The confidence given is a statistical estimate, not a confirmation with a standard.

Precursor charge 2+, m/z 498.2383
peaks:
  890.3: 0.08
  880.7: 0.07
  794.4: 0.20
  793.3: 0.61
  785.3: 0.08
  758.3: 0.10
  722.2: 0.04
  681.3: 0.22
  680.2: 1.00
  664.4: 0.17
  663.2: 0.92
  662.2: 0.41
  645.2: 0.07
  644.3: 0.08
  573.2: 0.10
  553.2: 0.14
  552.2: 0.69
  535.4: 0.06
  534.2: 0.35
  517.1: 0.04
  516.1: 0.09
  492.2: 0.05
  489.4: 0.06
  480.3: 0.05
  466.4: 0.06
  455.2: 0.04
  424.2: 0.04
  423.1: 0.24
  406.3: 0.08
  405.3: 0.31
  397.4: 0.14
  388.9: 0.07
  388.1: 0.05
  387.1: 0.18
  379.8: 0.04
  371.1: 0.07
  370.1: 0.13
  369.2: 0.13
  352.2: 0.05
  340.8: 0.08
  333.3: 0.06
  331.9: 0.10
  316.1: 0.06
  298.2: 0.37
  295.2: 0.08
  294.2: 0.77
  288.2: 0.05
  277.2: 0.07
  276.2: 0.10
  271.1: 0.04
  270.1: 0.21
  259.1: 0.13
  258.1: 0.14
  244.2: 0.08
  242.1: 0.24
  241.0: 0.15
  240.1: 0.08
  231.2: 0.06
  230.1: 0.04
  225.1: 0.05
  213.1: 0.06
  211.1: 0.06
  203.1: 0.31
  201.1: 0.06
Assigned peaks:
y2 +FK 294.2
y3 +E 423.1
y4 +E 552.2
y5 +Q 680.2
y6 +L 793.3
y6++ 397.4
b2 +DS 203.1
b3 +L 316.1
b5 +QE 573.2
y2-H2O 276.2
y5-NH3 663.2
b3-H2O 298.2
a3 288.2
y3 13C 424.2
y4 13C 553.2
y5-NH3 13C 664.4
y5 13C 681.3
y6 13C 794.4
Leading candidate: DSLQEEFK, firm, 99%
Formula: C43H66N10O17
Calculated mass: 994.4607 Da
Precursor error: +1.3 ppm
Share of listed intensity explained: 57%
Bonds covered: 5 of 7
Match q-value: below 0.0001
Residues whose order the peaks leave open: D1-S2, F7-K8

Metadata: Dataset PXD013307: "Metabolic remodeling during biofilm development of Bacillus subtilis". The sample comes from Bacillus subtilis subsp. subtilis NCIB 3610 = ATCC 6051 = DSM 10. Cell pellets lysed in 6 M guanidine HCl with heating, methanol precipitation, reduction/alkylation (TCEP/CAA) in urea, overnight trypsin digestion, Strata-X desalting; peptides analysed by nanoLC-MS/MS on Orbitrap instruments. Experimental condition: strain: NCIB 3610; material: pellicle biofilm cells; time: 32 h. Proteins were cut into peptides with trypsin. Tandem mass spectra were obtained by HCD. Expect fragment mass errors of up to 0.5 m/z.